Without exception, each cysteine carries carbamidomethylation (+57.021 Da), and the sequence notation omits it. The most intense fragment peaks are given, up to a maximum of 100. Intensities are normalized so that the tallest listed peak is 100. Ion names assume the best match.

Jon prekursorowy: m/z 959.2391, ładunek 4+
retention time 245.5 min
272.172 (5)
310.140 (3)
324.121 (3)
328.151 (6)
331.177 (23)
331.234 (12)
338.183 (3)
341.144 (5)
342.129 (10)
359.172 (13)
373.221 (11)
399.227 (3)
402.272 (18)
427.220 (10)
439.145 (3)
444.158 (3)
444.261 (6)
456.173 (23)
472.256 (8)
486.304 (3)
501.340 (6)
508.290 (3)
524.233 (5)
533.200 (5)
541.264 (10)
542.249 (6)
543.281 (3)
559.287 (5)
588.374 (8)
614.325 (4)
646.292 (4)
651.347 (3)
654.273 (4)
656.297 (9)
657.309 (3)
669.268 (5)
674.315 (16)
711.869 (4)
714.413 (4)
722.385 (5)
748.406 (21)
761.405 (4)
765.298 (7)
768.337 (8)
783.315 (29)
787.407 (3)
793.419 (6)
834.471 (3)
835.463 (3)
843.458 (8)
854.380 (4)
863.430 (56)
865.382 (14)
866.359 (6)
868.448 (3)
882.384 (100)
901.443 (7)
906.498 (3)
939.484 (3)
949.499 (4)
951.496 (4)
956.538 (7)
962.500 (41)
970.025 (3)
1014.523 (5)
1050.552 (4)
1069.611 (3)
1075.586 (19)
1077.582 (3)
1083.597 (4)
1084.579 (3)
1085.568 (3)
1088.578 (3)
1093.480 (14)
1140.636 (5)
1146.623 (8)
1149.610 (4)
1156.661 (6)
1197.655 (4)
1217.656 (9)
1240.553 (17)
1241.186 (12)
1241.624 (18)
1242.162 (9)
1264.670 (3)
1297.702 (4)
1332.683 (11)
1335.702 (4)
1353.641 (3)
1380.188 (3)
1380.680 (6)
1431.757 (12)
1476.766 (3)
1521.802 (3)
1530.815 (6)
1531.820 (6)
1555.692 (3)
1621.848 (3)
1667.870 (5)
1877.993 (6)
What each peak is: {"331.234": "y3", "402.272": "y4", "501.340": "y5", "588.374": "y6", "748.406": "y7", "863.430": "y8", "962.500": "y9", "1075.586": "y10", "1146.623": "y11", "1217.656": "y12", "1332.683": "y13", "1431.757": "y14", "1530.815": "y15", "1667.870": "y16", "970.025": "y19++", "1083.597": "y21++", "1197.655": "y23++", "1297.702": "y25++", "1476.766": "y29++", "341.144": "b3", "456.173": "b4", "654.273": "b6", "783.315": "b7", "882.384": "b8", "1093.480": "b11", "1240.553": "b12", "1353.641": "b13", "1555.692": "b15", "1380.188": "b27++", "324.121": "b3-NH3", "439.145": "b4-NH3", "765.298": "b7-H2O", "310.140": "internal PTE-H2O", "328.151": "internal PTE", "338.183": "internal SLH", "342.129": "internal PED", "359.172": "internal PGGF", "399.227": "internal ALVD", "427.220": "internal PTEV", "472.256": "internal PGGFL", "559.287": "internal PGGFLS", "1380.680": "b27++ iso1", "1531.820": "y15 iso1"}
First choice: NPEDPTEVPGGFLSDLNLASLHVVDAALVDCSVALAK, 99%
Modifications: only the fixed ones
Elemental formula: C168H269N43O57S
Error: +2.1 ppm
Share of listed intensity explained: 62%
Bond coverage: 26 of 36
Observed mass: 3832.927 Da
Probable co-eluting peptide: VLETPQEIHTVSSEAVSLLEEVITPR, 3+, precursor 959.52. Ions: y2 272.172, y3 373.221, y4 486.304, y6 714.413, y7 843.458, y8 956.538, y10 1156.661

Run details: This sample is of Homo sapiens origin. Sample details: material: cell line; strain: OVCAR3. Peptides were generated by digestion with trypsin. Fragmentation: HCD.